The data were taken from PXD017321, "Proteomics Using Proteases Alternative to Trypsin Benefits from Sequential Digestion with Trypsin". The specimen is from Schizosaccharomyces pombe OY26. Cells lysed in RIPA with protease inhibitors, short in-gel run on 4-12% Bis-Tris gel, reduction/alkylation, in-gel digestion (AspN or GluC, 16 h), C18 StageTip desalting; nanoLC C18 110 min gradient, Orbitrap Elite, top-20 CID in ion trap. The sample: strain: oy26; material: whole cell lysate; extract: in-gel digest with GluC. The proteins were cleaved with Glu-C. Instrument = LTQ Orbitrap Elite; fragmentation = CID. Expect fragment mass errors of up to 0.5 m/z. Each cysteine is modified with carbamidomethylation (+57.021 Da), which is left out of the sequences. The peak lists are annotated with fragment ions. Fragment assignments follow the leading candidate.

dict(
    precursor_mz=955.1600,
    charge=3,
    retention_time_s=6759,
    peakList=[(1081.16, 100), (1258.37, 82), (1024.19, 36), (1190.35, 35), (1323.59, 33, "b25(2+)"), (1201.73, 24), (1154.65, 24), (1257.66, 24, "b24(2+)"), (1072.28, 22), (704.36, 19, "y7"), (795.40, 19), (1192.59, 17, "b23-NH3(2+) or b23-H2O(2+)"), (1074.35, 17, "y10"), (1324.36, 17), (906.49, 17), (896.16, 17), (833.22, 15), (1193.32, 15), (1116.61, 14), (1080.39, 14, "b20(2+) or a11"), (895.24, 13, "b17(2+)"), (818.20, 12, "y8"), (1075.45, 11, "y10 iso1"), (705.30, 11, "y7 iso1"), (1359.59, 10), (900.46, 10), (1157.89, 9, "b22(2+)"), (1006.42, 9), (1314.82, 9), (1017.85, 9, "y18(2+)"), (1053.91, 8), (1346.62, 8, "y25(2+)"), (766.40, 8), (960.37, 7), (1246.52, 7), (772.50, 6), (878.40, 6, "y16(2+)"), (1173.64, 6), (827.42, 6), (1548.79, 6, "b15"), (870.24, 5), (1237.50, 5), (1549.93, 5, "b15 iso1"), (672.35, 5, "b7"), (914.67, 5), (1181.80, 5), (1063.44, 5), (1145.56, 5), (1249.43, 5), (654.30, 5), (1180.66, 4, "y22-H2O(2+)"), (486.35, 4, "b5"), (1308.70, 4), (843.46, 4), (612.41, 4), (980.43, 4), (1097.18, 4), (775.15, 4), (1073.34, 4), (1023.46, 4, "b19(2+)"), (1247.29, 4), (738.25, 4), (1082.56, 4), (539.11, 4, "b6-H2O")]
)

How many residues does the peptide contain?
Number of residues: 27.

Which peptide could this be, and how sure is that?
TASLLADSAFMAKLQKIQQNPGSIMAE (secure, 99%)